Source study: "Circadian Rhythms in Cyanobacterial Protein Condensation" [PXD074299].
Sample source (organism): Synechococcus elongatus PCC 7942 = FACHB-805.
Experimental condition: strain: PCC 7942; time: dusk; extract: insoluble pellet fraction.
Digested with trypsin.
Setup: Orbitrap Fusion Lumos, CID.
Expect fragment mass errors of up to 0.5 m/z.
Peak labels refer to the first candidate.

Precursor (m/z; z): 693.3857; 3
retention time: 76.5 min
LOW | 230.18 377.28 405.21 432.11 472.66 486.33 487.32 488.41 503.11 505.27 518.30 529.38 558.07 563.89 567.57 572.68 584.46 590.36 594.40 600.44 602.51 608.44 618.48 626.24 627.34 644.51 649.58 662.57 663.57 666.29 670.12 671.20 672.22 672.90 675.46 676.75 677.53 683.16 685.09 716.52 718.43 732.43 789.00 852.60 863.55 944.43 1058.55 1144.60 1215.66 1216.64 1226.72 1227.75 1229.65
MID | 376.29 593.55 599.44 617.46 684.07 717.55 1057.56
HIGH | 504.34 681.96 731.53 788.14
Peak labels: y1 +K(+229.16) = 376.29; y2 +Q = 504.34; y3 +L = 617.46; y4 +V = 716.52; y5 +M(+15.99) = 863.55; b3 +(+229.16)-VC(+57.02)T = 590.36; b6 +PQE = 944.43; b7 +I = 1057.56; b7(2+) = 529.38; b8 +S = 1144.60; b9 +A = 1215.66; b9(2+) = 608.44; b10(2+) +M(+15.99) = 681.96; b11(2+) +V = 731.53; b12(2+) +L = 788.14; y2-H2O = 486.33; y2-NH3 = 487.32; b8-H2O(2+) = 563.89; b10-H2O(2+) = 672.90; y3-H2O or b9-H2O(2+) = 599.44; y1 iso1 = 377.28; y2-NH3 iso1 = 488.41; y2 iso1 = 505.27; y3 iso1 = 618.48; b7 iso1 = 1058.55; b9 iso1 = 1216.64
Best candidate: (+229.16)-VC(+57.02)TPQEISAM(+15.99)VLQK(+229.16) (confidence 99%)
PTMs: a TMT 6/10/11-plex tag on the N-terminus, carbamidomethylation on C2, oxidation on M10 and a TMT 6/10/11-plex tag on K14 | Monoisotopic mass: 2077.1317 Da | Precursor mass error: +1.7 ppm | Explained intensity: 67% | Bonds covered: 9 of 13 | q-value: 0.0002 | Order taken from the database: V1-T3, P4-E6